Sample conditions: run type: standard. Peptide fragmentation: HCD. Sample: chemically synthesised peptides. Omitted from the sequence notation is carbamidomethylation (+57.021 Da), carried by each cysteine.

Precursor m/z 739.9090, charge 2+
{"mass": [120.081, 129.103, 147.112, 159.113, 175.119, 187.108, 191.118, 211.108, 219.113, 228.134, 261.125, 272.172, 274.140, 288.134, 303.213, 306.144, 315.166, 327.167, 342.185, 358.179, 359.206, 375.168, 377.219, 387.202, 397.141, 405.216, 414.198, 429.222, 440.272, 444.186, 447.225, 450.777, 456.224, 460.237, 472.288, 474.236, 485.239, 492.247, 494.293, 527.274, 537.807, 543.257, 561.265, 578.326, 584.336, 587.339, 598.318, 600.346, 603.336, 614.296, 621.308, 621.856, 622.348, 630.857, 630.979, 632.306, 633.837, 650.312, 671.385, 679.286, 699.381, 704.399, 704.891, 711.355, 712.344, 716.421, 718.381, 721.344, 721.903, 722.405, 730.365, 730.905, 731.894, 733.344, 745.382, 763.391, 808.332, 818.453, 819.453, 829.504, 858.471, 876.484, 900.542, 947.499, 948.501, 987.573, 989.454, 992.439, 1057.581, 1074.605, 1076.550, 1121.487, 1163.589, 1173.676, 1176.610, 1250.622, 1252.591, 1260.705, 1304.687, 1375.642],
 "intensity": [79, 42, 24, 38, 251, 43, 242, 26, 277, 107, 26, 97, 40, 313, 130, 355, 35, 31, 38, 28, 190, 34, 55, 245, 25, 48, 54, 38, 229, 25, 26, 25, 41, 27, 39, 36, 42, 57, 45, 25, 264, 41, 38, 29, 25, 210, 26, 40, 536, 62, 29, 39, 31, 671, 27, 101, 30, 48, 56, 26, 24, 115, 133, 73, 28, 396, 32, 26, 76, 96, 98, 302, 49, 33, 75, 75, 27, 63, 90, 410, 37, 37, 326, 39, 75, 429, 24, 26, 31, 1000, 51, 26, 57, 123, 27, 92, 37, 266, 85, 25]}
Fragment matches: y9 = 1074.605; y11^2+ = 630.857; y4 = 603.336; y8 = 987.573; y6 = 829.504; y5 = 716.421; b3 = 306.144; y7 = 900.542; b3-H2O = 288.134; precursor-H2O^2+ = 730.905; b2 = 219.113; y11 = 1260.705; y9^2+ = 537.807; y1 = 175.119; b4-H2O = 387.202; a2 = 191.118; y3 = 440.272; y10^2+ = 587.339; y2 = 303.213; y10 = 1173.676; b7-H2O = 632.306; b12 = 1304.687; Imm-F = 120.081; b8 = 763.391; b8-H2O = 745.382; b5 = 492.247; a4 = 377.219; b4 = 405.216; b7 = 650.312; y8^2+ = 494.293; internal SV = 187.108; internal SVS = 274.140; y11-H2O^2+ = 621.856; internal SV-CO = 159.113; internal YHK = 429.222; b6-H2O = 561.265; b9 = 876.484; b9-H2O = 858.471; b5-H2O = 474.236; y9-NH3 = 1057.581; y11-NH3^2+ = 622.348; b11 = 1176.610; y7^2+ = 450.777
Proposed peptide: AFSVSSALIYHKR, confident
Elemental formula: C68H107N19O18
Calculated monoisotopic mass: 1477.8041 Da
Matched intensity: 74%
Cleavages seen: 11 of 12
Observed mass: 1477.803 Da
Likely co-fragmented peptide: LNSSQEFAQLSPR/2 at m/z 738.88, with b2 = 228.134; y2 = 272.172; b3 = 315.166; y3 = 359.206; y4 = 472.288; y5 = 600.346; y6 = 671.385; y7 = 818.453; y8 = 947.499